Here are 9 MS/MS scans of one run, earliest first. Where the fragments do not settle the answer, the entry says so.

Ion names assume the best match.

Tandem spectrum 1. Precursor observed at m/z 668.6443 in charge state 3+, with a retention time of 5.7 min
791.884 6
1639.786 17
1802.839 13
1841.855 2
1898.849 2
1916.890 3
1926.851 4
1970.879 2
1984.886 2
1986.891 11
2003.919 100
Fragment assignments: {"y15²⁺": 791.884, "y16 +G": 1639.786, "y17 +Y": 1802.839, "y18 +N": 1916.890, "b17": 1841.855, "b18 +G": 1898.849, "prec": 2003.919}
Ranked matches:
  SNYGPPQGKQKGYNHGQGS	90%

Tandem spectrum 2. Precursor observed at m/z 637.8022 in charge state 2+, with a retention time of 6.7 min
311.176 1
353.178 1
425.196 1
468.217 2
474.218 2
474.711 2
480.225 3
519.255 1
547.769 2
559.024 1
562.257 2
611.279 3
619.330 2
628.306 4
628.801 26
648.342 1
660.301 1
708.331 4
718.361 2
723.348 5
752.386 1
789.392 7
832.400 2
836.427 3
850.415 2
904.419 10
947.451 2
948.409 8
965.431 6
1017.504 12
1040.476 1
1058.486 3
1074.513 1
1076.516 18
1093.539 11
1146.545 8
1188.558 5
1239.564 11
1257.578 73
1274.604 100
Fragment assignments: {"y3 +DKY": 425.196, "y4 +H": 562.257, "y5 +R": 718.361, "y6 +A": 789.392, "y7 +D": 904.419, "y8 +L": 1017.504, "y9 +E": 1146.545, "b7": 850.415, "b8 +D": 965.431, "b9 +K": 1093.539, "b3-H2O": 353.178, "b7-H2O": 832.400, "b8-NH3": 948.409, "b8-H2O²⁺": 474.218, "b8-NH3²⁺": 474.711, "b9-NH3": 1076.516, "prec-H2O²⁺": 628.801, "prec": 1274.604, "int DARH": 480.225}
Ranked matches:
  QELDARHDKY	99%

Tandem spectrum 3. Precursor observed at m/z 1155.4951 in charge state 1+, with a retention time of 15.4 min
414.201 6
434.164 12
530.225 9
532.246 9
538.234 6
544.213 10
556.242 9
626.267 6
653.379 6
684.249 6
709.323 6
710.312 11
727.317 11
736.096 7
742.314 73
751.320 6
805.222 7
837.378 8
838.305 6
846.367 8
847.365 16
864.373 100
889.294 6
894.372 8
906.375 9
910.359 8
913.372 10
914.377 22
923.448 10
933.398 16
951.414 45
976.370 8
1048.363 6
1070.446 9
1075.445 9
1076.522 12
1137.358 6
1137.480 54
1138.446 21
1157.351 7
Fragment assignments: {"y4": 530.225, "y6 +PD": 742.314, "y8 +GN": 913.372, "b4": 414.201, "b6 +PD": 626.267, "b7 +T": 727.317, "b8 +H": 864.373, "b9 +S": 951.414, "b7-H2O": 709.323, "b7-NH3": 710.312, "b8-H2O": 846.367, "b8-NH3": 847.365, "b9-H2O": 933.398, "prec-H2O": 1137.480, "prec-NH3": 1138.446}
Ranked matches:
  LEGNPDTHSW	99%

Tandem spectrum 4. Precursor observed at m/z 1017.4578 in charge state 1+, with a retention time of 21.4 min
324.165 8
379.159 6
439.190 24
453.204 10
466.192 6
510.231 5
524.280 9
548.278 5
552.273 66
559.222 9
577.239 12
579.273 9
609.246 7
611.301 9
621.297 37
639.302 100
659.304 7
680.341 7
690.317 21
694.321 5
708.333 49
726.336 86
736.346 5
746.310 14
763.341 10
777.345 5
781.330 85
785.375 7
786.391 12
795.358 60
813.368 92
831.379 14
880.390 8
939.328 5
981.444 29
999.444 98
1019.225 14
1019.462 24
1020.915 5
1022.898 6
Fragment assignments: {"y3 +SSW": 379.159, "y4 +S": 466.192, "y5 +L": 579.273, "y7 +SD": 781.330, "y8 +V": 880.390, "b3 +HVS": 324.165, "b4 +D": 439.190, "b5 +L": 552.273, "b6 +S": 639.302, "b7 +S": 726.336, "b8 +S": 813.368, "b6-H2O": 621.297, "b8-H2O": 795.358, "a5": 524.280, "a6": 611.301, "a8": 785.375, "prec-H2O": 999.444}
Ranked matches:
  HVSDLSSSW	99%

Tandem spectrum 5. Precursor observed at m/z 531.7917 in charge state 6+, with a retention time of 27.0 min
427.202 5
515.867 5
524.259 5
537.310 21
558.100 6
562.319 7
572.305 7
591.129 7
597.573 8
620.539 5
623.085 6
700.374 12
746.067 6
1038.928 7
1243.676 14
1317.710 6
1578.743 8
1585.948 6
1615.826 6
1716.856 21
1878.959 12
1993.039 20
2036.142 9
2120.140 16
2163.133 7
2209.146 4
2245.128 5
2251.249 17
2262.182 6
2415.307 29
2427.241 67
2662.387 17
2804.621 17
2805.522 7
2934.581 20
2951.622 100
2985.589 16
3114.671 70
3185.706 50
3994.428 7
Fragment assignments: {"y4": 537.310, "y5 +Y": 700.374, "y22": 2951.622, "y23 +Y": 3114.671, "b19²⁺": 1243.676, "y22-NH3": 2934.581, "prec": 3185.706}
Ranked matches:
  AYFKRYQVKFRRRREGKTDYYARK	60%

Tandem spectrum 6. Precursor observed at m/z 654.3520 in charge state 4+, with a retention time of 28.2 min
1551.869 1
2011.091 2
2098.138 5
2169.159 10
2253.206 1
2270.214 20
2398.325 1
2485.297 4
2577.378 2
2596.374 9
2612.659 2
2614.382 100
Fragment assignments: {"y17": 2011.091, "y18 +S": 2098.138, "y19 +A": 2169.159, "y20 +T": 2270.214, "y21 +K": 2398.325, "y22 +S": 2485.297, "y13-NH3": 1551.869, "y20-NH3": 2253.206, "prec": 2614.382}
Ranked matches:
  (ac)-SSKTASTNNIAQARRTVQQLRLE	90%

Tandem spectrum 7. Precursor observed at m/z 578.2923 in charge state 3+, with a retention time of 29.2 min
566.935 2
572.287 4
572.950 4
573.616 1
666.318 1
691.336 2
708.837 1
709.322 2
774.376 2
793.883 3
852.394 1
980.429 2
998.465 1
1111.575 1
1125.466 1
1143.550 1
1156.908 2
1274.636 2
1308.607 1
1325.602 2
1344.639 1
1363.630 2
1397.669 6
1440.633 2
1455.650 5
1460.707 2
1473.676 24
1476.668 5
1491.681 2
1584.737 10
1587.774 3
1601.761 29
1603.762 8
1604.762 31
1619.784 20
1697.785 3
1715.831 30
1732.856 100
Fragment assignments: {"y9": 1111.575, "y10 +Y": 1274.636, "y11 +W": 1460.707, "y12²⁺ +S": 774.376, "y13 +G": 1604.762, "b6": 709.322, "b12": 1473.676, "b13 +K": 1601.761, "y13-H2O²⁺": 793.883, "b11-NH3": 1325.602, "b12-H2O": 1455.650, "b13-NH3": 1584.737, "prec-H2O³⁺": 572.287, "prec": 1732.856}
Ranked matches:
  KGSWYSMRKMSMKI	99%

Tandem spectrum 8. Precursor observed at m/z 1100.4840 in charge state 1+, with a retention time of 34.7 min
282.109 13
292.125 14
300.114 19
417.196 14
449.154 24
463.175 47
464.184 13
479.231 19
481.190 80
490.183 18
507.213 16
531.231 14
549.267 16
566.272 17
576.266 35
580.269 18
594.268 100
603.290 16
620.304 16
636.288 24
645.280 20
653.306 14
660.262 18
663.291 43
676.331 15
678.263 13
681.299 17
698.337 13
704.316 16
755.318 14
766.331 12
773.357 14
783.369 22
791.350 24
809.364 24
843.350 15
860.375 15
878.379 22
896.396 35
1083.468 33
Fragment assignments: {"y2 +SW": 292.125, "y4 +SQ": 507.213, "y5 +L": 620.304, "y6 +Y": 783.369, "b4": 481.190, "b5 +L": 594.268, "b6 +S": 681.299, "b7 +Q": 809.364, "b8 +S": 896.396, "y4-NH3": 490.183, "y5-NH3": 603.290, "y6-NH3": 766.331, "b4-H2O": 463.175, "b5-H2O": 576.266, "b6-H2O": 663.291, "b7-H2O": 791.350, "b8-H2O": 878.379, "a5": 566.272, "a6": 653.306, "prec-NH3": 1083.468, "b4-H2O M+1": 464.184}
Ranked matches:
  DTTYLSQSW	99%

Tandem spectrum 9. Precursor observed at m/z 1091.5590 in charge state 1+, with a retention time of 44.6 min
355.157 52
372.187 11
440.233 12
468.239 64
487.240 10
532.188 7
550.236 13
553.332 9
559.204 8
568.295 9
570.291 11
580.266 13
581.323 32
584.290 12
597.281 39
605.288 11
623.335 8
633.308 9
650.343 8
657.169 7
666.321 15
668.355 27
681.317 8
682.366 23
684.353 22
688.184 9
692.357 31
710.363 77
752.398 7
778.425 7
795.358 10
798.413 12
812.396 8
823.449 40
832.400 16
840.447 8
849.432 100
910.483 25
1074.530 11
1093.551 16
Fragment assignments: {"y5": 623.335, "y7 +PE": 849.432, "b5": 597.281, "b6 +L": 710.363, "b7 +L": 823.449, "b8 +S": 910.483, "y7-NH3": 832.400, "b5-NH3": 580.266, "b6-H2O": 692.357, "a6": 682.366, "prec-NH3": 1074.530, "int PEQ": 355.157, "int IPEQ": 468.239, "int PEQLL": 581.323, "int PEQLLS": 668.355}
Ranked matches:
  EIPEQLLSY	99%

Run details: Sample organism: Homo sapiens. Sample conditions: material: pleural effusion cells; clinical group: epithelioid malignant pleural mesothelioma; extract: HLA class I peptides (W6/32 immunoprecipitation). No protease was used to prepare these peptides. Spectrometer: Bruker Daltonics timsTOF series.